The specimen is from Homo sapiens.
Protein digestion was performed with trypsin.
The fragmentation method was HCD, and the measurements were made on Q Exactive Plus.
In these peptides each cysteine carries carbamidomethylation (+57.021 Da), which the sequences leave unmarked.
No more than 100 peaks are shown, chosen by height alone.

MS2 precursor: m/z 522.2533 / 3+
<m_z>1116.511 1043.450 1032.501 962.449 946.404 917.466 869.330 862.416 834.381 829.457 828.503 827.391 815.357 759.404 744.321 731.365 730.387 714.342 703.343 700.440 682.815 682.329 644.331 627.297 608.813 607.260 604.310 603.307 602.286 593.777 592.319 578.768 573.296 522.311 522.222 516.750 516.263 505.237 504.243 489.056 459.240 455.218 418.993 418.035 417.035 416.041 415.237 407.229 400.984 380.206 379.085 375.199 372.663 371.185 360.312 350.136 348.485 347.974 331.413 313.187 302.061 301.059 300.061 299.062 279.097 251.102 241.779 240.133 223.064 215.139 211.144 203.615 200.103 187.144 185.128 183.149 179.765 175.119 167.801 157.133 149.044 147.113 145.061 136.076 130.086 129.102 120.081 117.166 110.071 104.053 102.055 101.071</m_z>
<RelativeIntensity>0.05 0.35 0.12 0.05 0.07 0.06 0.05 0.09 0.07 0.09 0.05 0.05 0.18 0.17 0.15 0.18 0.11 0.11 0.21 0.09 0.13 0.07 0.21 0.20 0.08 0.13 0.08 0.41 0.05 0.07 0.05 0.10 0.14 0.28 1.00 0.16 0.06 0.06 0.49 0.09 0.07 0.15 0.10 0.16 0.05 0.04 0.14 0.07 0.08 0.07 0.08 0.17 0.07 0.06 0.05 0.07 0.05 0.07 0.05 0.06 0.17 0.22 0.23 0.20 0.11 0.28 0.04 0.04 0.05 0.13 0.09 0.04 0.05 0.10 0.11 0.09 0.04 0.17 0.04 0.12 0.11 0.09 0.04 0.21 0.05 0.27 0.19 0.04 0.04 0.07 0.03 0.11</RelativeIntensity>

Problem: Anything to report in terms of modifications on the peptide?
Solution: Nope.

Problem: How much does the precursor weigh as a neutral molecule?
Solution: From (m/z − 1.00728) × 3 we get 1563.738 Da.

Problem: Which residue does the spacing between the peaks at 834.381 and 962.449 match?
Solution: Spacing 128.068 -> glutamine (Q), residue mass 128.059.

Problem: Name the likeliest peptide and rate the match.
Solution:
1. VKESMQMQVEAER: almost certain

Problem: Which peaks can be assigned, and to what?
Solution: y1 = 175.12; y3 = 375.20; y4 = 504.24; y5 = 603.31; y6 = 731.37; y7 = 862.42; b6 = 703.34; b7 = 834.38; b8 = 962.45; y6-NH3 = 714.34; b2-NH3 = 211.14; Imm-Q = 101.07; Imm-E = 102.06; Imm-M = 104.05; y5 isotope = 604.31

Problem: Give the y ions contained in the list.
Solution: y1, y3, y4, y5, y6 and y7.

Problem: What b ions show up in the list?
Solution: b6, b7 and b8.

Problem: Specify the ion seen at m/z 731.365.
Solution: The signal at m/z 731.365 corresponds to y6, namely the last 6 residues (QVEAER), charge 1+.

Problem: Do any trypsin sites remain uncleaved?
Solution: 1, namely after K2.